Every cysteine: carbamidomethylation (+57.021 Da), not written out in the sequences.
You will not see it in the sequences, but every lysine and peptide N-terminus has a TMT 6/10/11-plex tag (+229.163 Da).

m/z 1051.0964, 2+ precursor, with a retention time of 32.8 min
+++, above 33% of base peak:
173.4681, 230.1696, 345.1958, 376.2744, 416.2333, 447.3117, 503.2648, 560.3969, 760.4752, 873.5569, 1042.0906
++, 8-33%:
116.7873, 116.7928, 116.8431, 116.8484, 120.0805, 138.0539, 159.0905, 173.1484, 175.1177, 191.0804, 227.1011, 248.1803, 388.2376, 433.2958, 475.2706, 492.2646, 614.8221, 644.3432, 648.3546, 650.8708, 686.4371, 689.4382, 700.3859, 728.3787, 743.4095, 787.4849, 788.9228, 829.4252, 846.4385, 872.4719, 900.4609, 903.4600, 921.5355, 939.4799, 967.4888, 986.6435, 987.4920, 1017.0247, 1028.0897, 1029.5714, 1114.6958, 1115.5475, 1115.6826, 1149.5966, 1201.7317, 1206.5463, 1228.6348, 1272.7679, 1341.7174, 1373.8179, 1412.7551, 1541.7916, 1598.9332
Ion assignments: intact tag 230.1696, b1 345.1958, y1 376.2744, a2 388.2376, b2 416.2333, y2 447.3117, a3 475.2706, b3 503.2648, y3 560.3969, y4 689.4382, a5 700.3859, b5 728.3787, y5 760.4752, b6 829.4252, y6 873.5569, b7 900.4609, y7 986.6435, b8 987.4920, parent-H2O++ 1042.0906, y8 1114.6958, b9 1115.5475, y9 1201.7317, b10 1228.6348, y10 1272.7679, b11 1341.7174, y11 1373.8179, b12 1412.7551, b13 1541.7916, y13 1598.9332
First choice: DASPQTASQLLAELAK
Conf.: confident
Alternative assignments: none found
Modifications: only the fixed ones | Monoisotopic mass: 2100.1832 Da | Intensity explained: 66% | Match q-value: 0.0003 | Protein: Bacteriophage T5 Orf172 DNA-binding domain-containing protein (CTHT_0068700, G0SH50)

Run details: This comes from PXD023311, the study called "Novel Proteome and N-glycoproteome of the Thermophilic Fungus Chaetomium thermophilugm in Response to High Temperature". organism=Thermochaetoides thermophila. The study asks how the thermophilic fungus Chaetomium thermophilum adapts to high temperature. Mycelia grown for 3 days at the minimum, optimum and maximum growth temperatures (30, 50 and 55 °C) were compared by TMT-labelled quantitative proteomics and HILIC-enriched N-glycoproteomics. The sample: strain: CGMCC 3.17990; material: mycelium; medium: CCM medium; time: 3 days growth; temperature: 30, 50 and 55 °C mixed in one TMT set; fraction: 6. Protease for the digest: trypsin. MS2 spectra: HCD, acquired on Q Exactive Plus.